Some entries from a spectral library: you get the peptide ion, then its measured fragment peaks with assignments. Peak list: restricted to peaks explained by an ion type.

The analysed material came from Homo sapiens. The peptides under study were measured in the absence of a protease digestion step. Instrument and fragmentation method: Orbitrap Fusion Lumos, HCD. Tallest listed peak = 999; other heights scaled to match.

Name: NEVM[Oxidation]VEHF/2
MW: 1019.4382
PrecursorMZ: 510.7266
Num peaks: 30
110.071 203 immonium H
120.081 114 immonium F
166.086 146 y1
216.098 822 a2
226.082 383 b2-H2O
244.093 767 b2
247.111 99 VM[Oxidation] internal
249.099 70 EH-H2O internal
267.110 122 EH internal
285.135 67 y2-H2O
303.145 763 y2
326.135 66 b3-NH3
339.648 70 y5++
343.161 248 b3
357.185 64 y6-CH4SO++
358.142 83 EVM[Oxidation]-H2O internal
366.177 100 VEH internal
376.153 72 EVM[Oxidation] internal
389.183 146 y6++
414.176 152 y3-H2O
432.188 336 y3
513.211 107 M[Oxidation]VEH internal
531.257 412 y4
614.293 302 y5-CH4SO
678.291 866 y5
713.362 503 y6-CH4SO
759.346 85 y6-H2O
777.360 999 y6
888.392 65 y7-H2O
906.402 89 y7
Match confidence: confident, 99%

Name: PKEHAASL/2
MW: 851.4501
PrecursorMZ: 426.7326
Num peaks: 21
110.071 581 immonium H
132.102 445 y1
201.123 205 y2-H2O
209.127 126 b2-NH3
219.134 999 y2
226.155 137 b2
282.150 429 b5++
317.670 592 b6++
352.179 162 b7-H2O++
361.185 755 b7++
417.728 199 precursor-H2O++
466.242 136 KEHA internal
492.257 170 b4
563.294 178 b5
606.339 172 a6
627.310 138 y6
634.331 406 b6
703.351 223 b7-H2O
721.364 285 b7
737.398 171 y7-H2O
755.404 495 y7
Match confidence: confident, 99%